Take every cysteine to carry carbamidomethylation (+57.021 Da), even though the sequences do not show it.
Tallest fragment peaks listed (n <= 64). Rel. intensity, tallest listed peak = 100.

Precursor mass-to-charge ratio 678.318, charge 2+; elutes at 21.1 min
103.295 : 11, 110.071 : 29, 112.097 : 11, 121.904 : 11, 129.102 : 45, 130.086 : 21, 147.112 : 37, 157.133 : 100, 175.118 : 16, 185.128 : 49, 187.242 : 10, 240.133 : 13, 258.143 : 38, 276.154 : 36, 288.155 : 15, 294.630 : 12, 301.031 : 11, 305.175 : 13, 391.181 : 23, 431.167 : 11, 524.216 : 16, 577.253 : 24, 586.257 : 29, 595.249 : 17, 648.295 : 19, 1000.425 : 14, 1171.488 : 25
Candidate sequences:
  LAGGGGASHAWDEK (prob. 0.90)
PTMs: none
Formula: C58H86N18O20
Backbone bonds with an ion: 6 of 13
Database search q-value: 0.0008
Species: Nitrospira moscoviensis
Identified fragments: 147.11 [y1] | 276.15 [y2] | 391.18 [y3] | 577.25 [y4] | 648.30 [y5] | 586.26 [y12++] | 185.13 [b2] | 129.10 [y1-H2O] | 130.09 [y1-NH3] | 258.14 [y2-H2O] | 157.13 [a2] | 110.07 [H immonium]

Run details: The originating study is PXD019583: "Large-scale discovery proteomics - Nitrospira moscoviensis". The sample was sourced from Nitrospira moscoviensis. Conditions of this sample: run type: fraction series; strain: M-1; genome: NZ_CP011801.1; material: cells; medium: NOB mineral salts medium with nitrite; setting: membrane bioreactor, steady state; extract: soluble protein fraction, high pH reversed-phase fractionated; fraction: high pH fraction 3. Cleaved with trypsin. Acquired on Q Exactive.